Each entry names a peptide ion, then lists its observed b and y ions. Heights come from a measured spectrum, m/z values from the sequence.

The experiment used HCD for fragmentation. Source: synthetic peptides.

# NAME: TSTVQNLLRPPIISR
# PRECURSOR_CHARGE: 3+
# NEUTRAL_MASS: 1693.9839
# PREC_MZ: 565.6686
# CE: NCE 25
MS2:
  [175.119 1] [y1]
  [189.087 20] [b2]
  [290.135 4] [b3]
  [341.716 3] [y6++]
  [375.235 1] [y3]
  [389.203 3] [b4]
  [419.767 10] [y7++]
  [476.309 13] [y8++]
  [507.291 4] [b9++]
  [517.262 1] [b5]
  [532.851 6] [y9++]
  [555.817 1] [b10++]
  [585.372 2] [y5]
  [589.872 27] [y10++]
  [631.305 1] [b6]
  [653.901 77] [y11++]
  [682.425 13] [y6]
  [703.436 46] [y12++]
  [744.389 1] [b7]
  [753.959 100] [y13++]
  [797.475 18] [y14++]
  [857.473 1] [b8]
  [1013.574 1] [b9]

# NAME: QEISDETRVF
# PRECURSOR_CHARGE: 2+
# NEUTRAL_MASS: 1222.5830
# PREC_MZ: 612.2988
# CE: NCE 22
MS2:
  [166.086 44] [y1]
  [258.108 34] [b2]
  [265.155 10] [y2]
  [371.193 16] [b3]
  [421.256 7] [y3]
  [427.206 8] [y7++]
  [480.225 3] [b8++]
  [483.748 16] [y8++]
  [522.303 25] [y4]
  [529.759 43] [b9++]
  [651.346 29] [y5]
  [766.373 31] [y6]
  [853.405 100] [y7]
  [959.443 5] [b8]
  [966.489 51] [y8]
  [1058.511 6] [b9]

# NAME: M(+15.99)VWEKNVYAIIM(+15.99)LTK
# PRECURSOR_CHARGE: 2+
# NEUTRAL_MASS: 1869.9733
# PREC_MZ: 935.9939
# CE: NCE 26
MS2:
  [247.111 47] [b2]
  [248.160 36] [y2]
  [361.245 28] [y3]
  [433.190 64] [b3]
  [508.280 45] [y4]
  [562.233 54] [b4]
  [569.273 20] [b9++]
  [621.364 41] [y5]
  [625.816 27] [b10++]
  [655.381 12] [y11++]
  [682.358 24] [b11++]
  [690.328 11] [b5]
  [734.448 9] [y6]
  [755.875 34] [b12++]
  [804.371 12] [b6]
  [805.485 36] [y7]
  [812.942 100] [y13++]
  [862.941 28] [b14++]
  [903.439 63] [b7]
  [968.549 86] [y8]
  [1066.503 9] [b8]
  [1067.617 10] [y9]
  [1137.540 23] [b9]
  [1181.660 79] [y10]
  [1250.624 36] [b10]
  [1309.755 48] [y11]
  [1363.708 27] [b11]
  [1438.797 22] [y12]
  [1624.877 19] [y13]

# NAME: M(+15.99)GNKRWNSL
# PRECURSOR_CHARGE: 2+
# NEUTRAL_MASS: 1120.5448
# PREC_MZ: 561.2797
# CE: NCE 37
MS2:
  [132.102 64] [y1]
  [205.064 32] [b2]
  [219.134 99] [y2]
  [319.107 20] [b3]
  [452.216 35] [b7++]
  [459.251 34] [y7++]
  [487.762 49] [y8++]
  [675.357 95] [y5]
  [803.452 92] [y6]
  [917.495 72] [y7]
  [974.517 100] [y8]

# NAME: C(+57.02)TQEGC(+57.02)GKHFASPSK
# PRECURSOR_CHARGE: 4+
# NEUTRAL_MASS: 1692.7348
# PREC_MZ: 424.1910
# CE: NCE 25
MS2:
  [147.113 34] [y1]
  [166.102 6] [y3++]
  [234.145 17] [y2]
  [262.086 34] [b2]
  [318.671 27] [y6++]
  [331.198 79] [y3]
  [373.519 8] [y10+++]
  [387.201 26] [y7++]
  [390.144 8] [b3]
  [392.526 71] [y11+++]
  [402.499 10] [b10+++]
  [418.230 100] [y4]
  [426.178 11] [b11+++]
  [435.540 23] [y12+++]
  [455.189 6] [b12+++]
  [478.226 70] [y13+++]
  [479.759 65] [y9++]
  [487.540 17] [b13+++]
  [489.267 57] [y5]
  [511.909 80] [y14+++]
  [516.550 21] [b14+++]
  [519.187 33] [b4]
  [529.711 37] [b9++]
  [559.774 67] [y10++]
  [576.208 13] [b5]
  [588.285 61] [y11++]
  [603.245 7] [b10++]
  [636.335 28] [y6]
  [652.806 54] [y12++]

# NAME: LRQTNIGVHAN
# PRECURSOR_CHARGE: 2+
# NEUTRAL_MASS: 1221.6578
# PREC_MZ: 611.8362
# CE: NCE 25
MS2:
  [133.061 5] [y1]
  [204.098 5] [y2]
  [270.192 2] [b2]
  [341.157 32] [y3]
  [398.251 2] [b3]
  [440.225 3] [y4]
  [497.247 10] [y5]
  [499.299 1] [b4]
  [510.291 97] [b9++]
  [545.809 100] [b10++]
  [610.331 3] [y6]
  [613.342 5] [b5]
  [726.426 9] [b6]
  [783.447 5] [b7]
  [882.516 41] [b8]
  [953.480 2] [y9]
  [1019.574 5] [b9]

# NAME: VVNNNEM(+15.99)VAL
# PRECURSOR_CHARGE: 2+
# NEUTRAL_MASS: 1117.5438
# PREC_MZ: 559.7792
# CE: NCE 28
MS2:
  [132.102 100] [y1]
  [199.144 38] [b2]
  [203.139 79] [y2]
  [313.187 13] [b3]
  [541.273 12] [b5]
  [670.315 33] [b6]
  [817.351 99] [b7]
  [916.419 23] [b8]